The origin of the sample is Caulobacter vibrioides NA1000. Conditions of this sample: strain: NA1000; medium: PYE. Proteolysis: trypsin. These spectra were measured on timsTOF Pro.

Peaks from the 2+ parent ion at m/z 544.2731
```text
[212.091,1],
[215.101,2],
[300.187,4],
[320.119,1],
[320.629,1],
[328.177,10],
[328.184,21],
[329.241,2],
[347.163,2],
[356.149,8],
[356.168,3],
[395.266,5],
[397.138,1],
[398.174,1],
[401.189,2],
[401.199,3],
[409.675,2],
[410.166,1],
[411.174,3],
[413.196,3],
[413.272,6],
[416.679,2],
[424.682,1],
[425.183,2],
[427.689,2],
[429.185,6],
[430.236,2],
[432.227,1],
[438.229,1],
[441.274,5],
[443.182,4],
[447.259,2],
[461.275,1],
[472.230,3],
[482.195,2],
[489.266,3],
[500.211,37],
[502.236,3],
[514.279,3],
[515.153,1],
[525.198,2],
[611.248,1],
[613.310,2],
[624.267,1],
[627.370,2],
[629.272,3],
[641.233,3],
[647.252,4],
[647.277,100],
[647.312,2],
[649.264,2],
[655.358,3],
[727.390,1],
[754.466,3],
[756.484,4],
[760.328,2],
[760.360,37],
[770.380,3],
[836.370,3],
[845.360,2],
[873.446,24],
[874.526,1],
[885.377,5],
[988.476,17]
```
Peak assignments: 443.182: y4; 500.211: y5; 647.277: y6; 760.360: y7; 873.446: y8; 988.476: y9; 215.101: b2; 328.184: b3; 441.274: b4; 425.183: y4-H2O; 482.195: y5-H2O; 629.272: y6-H2O; 300.187: a3; 413.272: a4; 429.185: int. FGSH; 489.266: int. DLIF
Candidate: VDLIFGSHAE
Chance of being right: 0.99
PTMs: none
Formula: C49H74N12O16
Monoisotopic mass: 1086.5346 Da
Precursor error: -2.7 ppm
Share of listed intensity explained: 69%
Backbone bonds with an ion: 6 of 9
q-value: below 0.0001